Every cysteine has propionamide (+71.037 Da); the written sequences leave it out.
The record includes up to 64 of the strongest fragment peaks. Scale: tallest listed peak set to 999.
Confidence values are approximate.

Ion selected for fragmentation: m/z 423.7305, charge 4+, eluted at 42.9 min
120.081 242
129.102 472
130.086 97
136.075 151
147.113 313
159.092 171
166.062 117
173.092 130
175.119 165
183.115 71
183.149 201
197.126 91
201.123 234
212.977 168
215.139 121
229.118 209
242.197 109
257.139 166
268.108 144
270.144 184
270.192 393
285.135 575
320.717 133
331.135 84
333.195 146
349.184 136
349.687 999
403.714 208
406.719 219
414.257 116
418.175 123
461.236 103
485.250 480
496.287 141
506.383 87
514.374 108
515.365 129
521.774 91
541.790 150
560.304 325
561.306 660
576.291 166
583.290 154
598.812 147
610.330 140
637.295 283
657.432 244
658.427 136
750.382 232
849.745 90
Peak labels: 175.12 (y1 +R), 403.71 (y6++), 485.25 (y7++ +Y), 541.79 (y8++ +L), 598.81 (y9++ +N), 270.19 (b2 +RL), 496.29 (b4 +PE), 610.33 (b5 +N), 750.38 (b12-H2O++), 242.20 (a2), 120.08 (F immonium), 136.08 (Y immonium)
Best candidate: RLPENLYNDRVFR
Certainty: almost certain
Calculated mass: 1690.8903 Da | Precursor mass error: +1.5 ppm | Share of listed intensity explained: 24% | Source protein: Cytochrome b-c1 complex subunit 7 (UQCRB, P00129) | Residues: 50-62 | Taxon: Bos taurus | Neutral mass: 1690.893 Da | Order taken from the database: R1-L2, P3-E4, N8-F12

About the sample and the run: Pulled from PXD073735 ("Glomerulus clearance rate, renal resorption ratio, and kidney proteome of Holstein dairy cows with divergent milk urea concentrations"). Derived from Bos taurus. Enzyme used for proteolysis: trypsin. The instrument was Q Exactive HF.